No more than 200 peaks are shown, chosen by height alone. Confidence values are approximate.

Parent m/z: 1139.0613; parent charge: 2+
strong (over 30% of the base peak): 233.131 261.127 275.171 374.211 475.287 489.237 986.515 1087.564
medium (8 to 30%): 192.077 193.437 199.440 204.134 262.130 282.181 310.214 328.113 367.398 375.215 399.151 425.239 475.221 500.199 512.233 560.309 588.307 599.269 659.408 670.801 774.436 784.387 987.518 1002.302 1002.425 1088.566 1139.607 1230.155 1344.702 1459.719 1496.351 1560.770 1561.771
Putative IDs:
- M[Oxidation]ILDVETDGSITPDDAISLAGK | almost certain, 99%
Elemental formula: C96H161N23O38S; Calculated monoisotopic mass: 2276.1094 Da; Mass error: -0.6 ppm; Share of listed intensity explained: 82%; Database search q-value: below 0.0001; Species: Chlorobaculum tepidum; Order not fixed by the main ion series: M1-I2, G9-I11, P13-D14, A16-I17, S18-L19, G21-K22
Explained peaks: 204.134 = y2 | 233.131 = a2 | 261.127 = b2 | 262.130 = b2 13C | 275.171 = y3 | 310.214 = b3-64 | 328.113 = internal-PDD | 374.211 = b3 | 375.215 = b3 13C | 399.151 = internal-PDDA | 425.239 = b4-64 | 475.287 = y5 | 489.237 = b4 | 512.233 = internal-PDDAI | 560.309 = a5 | 588.307 = b5 | 599.269 = internal-PDDAIS | 659.408 = y7 | 774.436 = y8 | 986.515 = y10 | 987.518 = y10 13C | 1087.564 = y11 | 1088.566 = y11 13C | 1344.702 = y14 | 1459.719 = y15 | 1560.770 = y16 | 1561.771 = y16 13C

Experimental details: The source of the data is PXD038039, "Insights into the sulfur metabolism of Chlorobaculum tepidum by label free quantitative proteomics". Sample organism: Chlorobaculum tepidum TLS. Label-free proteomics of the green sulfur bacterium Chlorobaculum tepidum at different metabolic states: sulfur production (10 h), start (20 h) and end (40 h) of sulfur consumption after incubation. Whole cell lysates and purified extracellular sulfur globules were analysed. Experimental condition: material: whole cell lysate; time: 20 hours post incubation. The protease here was trypsin. Fragmentation | HCD.